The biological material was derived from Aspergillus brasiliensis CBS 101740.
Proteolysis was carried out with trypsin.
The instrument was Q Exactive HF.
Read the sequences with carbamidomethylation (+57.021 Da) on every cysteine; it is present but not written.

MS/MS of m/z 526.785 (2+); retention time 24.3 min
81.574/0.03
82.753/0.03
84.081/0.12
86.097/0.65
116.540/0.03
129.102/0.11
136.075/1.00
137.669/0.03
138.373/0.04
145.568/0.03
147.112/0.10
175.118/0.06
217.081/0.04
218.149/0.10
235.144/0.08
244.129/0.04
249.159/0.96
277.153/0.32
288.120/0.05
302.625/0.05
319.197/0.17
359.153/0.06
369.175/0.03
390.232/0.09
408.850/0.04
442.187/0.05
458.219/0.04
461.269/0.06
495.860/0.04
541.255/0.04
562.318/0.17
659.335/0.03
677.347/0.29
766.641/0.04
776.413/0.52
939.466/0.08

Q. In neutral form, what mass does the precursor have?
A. 1051.555 Da, from (m/z − 1.00728) × 2.

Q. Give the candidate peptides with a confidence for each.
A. {"LYVDTAATAK": 0.99}

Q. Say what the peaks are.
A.
immonium K-NH3 84.081
immonium L/I 86.097
y1-H2O 129.102
immonium Y 136.075
y1 147.112
int DT 217.081
y2 218.149
int TAA 244.129
a2 249.159
b2 277.153
int DTA 288.120
y3 319.197
int DTAA 359.153
y4 390.232
y5 461.269
y6 562.318
y7-H2O 659.335
y7 677.347
y8 776.413
y9 939.466

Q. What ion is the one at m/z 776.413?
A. mz=776.413; ion=y8; description=the last 8 residues (VDTAATAK), charge 1+